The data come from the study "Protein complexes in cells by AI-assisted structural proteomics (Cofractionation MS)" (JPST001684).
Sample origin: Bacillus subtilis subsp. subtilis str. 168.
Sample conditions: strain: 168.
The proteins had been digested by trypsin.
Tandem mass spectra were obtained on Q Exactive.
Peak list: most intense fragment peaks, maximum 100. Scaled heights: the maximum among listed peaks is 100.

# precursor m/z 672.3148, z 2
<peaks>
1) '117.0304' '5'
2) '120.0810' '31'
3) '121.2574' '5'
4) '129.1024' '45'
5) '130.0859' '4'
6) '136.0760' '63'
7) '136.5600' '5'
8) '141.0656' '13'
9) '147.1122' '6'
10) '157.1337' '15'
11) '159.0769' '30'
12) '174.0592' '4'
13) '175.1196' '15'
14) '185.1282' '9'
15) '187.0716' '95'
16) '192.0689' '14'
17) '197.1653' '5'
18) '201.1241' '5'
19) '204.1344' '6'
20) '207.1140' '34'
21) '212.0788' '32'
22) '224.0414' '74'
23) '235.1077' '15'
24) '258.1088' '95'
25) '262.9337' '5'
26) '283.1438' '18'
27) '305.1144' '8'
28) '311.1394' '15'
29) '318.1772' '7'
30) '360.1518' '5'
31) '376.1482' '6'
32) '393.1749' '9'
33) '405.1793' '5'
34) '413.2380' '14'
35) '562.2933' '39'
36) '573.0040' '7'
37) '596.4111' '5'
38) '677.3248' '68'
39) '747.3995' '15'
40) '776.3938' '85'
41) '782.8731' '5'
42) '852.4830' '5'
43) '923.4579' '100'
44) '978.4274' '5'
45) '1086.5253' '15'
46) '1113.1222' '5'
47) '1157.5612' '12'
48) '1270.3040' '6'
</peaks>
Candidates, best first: {"GEAYFVDSNSVR": "99%"}
Modifications: none
Monoisotopic mass: 1342.6153 Da
Bond coverage: 7 of 11
Organism: Bacillus subtilis
Neutral mass: 1342.615 Da
Stretches of unproven order: G1-E2, S8-V11
Matched peaks: y1 at 175.1196, y5 at 562.2933, y6 at 677.3248, y7 at 776.3938, y8 at 923.4579, y9 at 1086.5253, y10 at 1157.5612, b2 at 187.0716, b3 at 258.1088, a2 at 159.0769, internal AY-CO at 207.1140, internal AY at 235.1077, internal YF-CO at 283.1438, internal YF at 311.1394, immonium F at 120.0810, immonium Y at 136.0760